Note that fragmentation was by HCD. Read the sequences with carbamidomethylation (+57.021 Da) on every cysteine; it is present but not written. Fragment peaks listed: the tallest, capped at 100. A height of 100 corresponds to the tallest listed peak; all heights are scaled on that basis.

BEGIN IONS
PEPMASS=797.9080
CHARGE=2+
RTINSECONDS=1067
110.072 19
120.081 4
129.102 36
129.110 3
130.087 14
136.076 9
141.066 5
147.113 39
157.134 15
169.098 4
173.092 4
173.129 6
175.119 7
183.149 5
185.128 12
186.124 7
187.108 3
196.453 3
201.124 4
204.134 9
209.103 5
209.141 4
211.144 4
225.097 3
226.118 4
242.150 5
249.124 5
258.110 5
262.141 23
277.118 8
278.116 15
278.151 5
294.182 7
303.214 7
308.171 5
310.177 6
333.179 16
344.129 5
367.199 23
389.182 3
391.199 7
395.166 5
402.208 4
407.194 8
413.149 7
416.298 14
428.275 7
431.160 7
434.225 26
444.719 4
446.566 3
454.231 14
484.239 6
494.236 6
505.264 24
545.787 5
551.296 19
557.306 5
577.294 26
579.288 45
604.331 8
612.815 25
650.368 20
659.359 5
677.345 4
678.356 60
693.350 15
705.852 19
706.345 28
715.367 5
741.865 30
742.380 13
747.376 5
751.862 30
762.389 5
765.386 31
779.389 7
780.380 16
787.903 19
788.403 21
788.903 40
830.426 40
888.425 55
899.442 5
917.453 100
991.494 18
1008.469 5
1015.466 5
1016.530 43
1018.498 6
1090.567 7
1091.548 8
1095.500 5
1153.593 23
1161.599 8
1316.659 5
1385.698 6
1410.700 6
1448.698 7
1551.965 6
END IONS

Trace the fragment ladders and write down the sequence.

Given a precursor m/z of 797.9080 and a charge of 2+, the neutral mass equals 1593.801 Da.

Beginning at water plus a proton (19.018), read the y ions from the C-terminus:
y1 147.113: +128.095 = K
y2 262.141: +115.028 = D
y3 333.179: +71.038 = A
y4 434.225: +101.046 = T
y5 505.264: +71.039 = A
y6 604.331: +99.067 = V
y8 830.426: +226.095 = a gap that could be E + P
y9 917.453: +87.027 = S
y10 1016.530: +99.077 = V
y11 1153.593: +137.063 = H
y ion 1410.700: +257.107 = a gap that could be A + W, or E + Q
From the end of the y ladder to the whole peptide (MH+): 184.11 = a gap that could be A + L/I

Take a proton (1.007) as the start and read the b series from the N-terminus:
b2 185.128: +184.121 = a gap that could be A + L/I
b3 242.150: +57.022 = G
b ion 579.288: +337.138 = residues left unassigned
b ion 678.356: +99.068 = V
b ion 765.386: +87.030 = S
b ion 991.494: +226.108 = a gap that could be E + P
b ion 1090.567: +99.073 = V
b ion 1161.599: +71.032 = A
b ion 1448.698: +287.099 = residues left unassigned
From the final b ion to the whole peptide (MH+ minus water): 128.10 = K

Given the precursor mass, the b ion at 242.150 and the y ion at 1153.593 break bonds that are 200.07 apart: a gap that could be A + E

What the steps support is {184.121}G{200.07}HVS{226.108}VATADK; they leave the rest open.

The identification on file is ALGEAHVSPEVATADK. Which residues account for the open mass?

184.121 = AL (calculated 184.121)
200.07 = EA (calculated 200.080)
226.108 = PE (calculated 226.095)
Total: 1593.800 Da calculated, 1593.801 Da from the precursor.

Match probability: 99%
Peak identities: {"147.113": "y1", "262.141": "y2", "333.179": "y3", "434.225": "y4", "505.264": "y5", "604.331": "y6", "830.426": "y8", "917.453": "y9", "1016.530": "y10", "1153.593": "y11", "577.294": "y11++", "612.815": "y12++", "677.345": "y13++", "1410.700": "y14", "705.852": "y14++", "762.389": "y15++", "185.128": "b2", "242.150": "b3", "579.288": "b6", "678.356": "b7", "765.386": "b8", "991.494": "b10", "1090.567": "b11", "545.787": "b11++", "1161.599": "b12", "1448.698": "b15", "129.102": "y1-H2O", "130.087": "y1-NH3", "715.367": "y7-H2O", "899.442": "y9-H2O", "747.376": "b8-H2O", "157.134": "a2", "551.296": "a6", "650.368": "a7", "788.903": "precursor-H2O++", "169.098": "internal VS-H2O", "173.092": "internal AT", "187.108": "internal VS", "209.103": "internal AH", "258.110": "internal GEA", "308.171": "internal AHV", "395.166": "internal GEAH", "110.072": "H immonium"}